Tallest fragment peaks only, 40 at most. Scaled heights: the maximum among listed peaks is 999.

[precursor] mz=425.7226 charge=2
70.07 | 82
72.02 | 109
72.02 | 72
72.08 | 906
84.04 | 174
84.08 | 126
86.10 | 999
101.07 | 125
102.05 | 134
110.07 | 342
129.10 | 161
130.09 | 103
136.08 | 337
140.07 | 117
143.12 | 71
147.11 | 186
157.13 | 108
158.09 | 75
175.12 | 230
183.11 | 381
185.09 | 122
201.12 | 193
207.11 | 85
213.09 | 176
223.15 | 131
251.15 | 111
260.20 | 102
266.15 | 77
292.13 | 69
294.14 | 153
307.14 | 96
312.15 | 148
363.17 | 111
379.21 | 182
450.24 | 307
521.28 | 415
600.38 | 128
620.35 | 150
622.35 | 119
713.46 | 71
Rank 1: ETVAAGFR
Match probability: 99%
Also possible: -
Mods: none | Theoretical neutral mass: 849.4345 Da | Mass error: -4.5 ppm | Backbone bonds with an ion: 5 of 7 | Protein match: Succinate--CoA ligase [ADP-forming] subunit beta (sucC, A0A0K2G945) | Location: 299-306 | Organism: Nitrospira moscoviensis | Neutral mass: 849.431 Da | Stretches of unproven order: E1-T2, G6-F7
Fragment ions:
175.12 y_1
379.21 y_3
450.24 y_4
521.28 y_5
620.35 y_6
158.09 y_1-NH3
213.09 b_2-H2O
312.15 b_3-H2O
102.05 a_1
72.08 imm V
84.04 imm E-H2O

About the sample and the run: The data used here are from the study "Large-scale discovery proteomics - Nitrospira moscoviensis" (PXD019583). Source species: Nitrospira moscoviensis. Experimental condition: run type: fraction series; strain: M-1; genome: NZ_CP011801.1; material: cells; medium: NOB mineral salts medium with nitrite; setting: membrane bioreactor, steady state; extract: soluble protein fraction, high pH reversed-phase fractionated; fraction: high pH fraction 8. enzyme=trypsin. Instrument for these spectra: Q Exactive.